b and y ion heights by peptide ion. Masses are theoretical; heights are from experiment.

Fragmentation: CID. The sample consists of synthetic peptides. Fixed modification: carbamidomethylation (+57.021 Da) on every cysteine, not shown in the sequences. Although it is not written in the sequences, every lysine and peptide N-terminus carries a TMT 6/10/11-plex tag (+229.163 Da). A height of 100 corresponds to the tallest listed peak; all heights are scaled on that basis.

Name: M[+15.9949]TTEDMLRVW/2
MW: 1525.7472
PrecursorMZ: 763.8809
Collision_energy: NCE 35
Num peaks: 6
579.301 14 b3
612.302 43 b8++
661.836 43 b9++
704.391 100 y5
819.418 14 y6
823.370 57 b5

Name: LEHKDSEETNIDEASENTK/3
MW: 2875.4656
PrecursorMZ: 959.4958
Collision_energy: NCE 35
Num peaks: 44
343.254 2 b1
376.276 7 y1
472.297 7 b2
477.323 4 y2
483.810 3 b4++
541.324 40 b5++
584.840 2 b6++
591.366 14 y3
609.356 4 b3
649.361 16 b7++
675.341 1 y10++
713.883 22 b8++
720.409 10 y4
725.865 1 y11++
764.406 9 b9++
790.386 4 y12++
807.441 28 y5
821.428 23 b10++
854.907 2 y13++
877.970 23 b11++
878.478 52 y6
898.423 4 y14++
935.483 100 b12++
1000.005 34 b13++
1007.521 33 y7
1035.523 32 b14++
1079.039 5 b15++
1081.641 7 b5
1122.548 28 y8
1134.566 14 y16++
1143.561 14 b16++
1200.582 9 b17++
1203.095 15 y17++
1235.632 7 y9
1251.106 5 b18++
1267.617 5 y18++
1297.715 3 b7
1349.675 6 y10
1450.722 9 y11
1527.806 2 b9
1579.765 4 y12
1641.848 2 b10
1708.807 1 y13
1795.839 15 y14

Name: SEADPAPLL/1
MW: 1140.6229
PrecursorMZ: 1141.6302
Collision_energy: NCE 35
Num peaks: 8
446.245 7 b2
510.329 1 y5
517.282 5 b3
632.309 100 b4
729.362 4 b5
800.399 31 b6
897.452 1 b7
1010.536 17 b8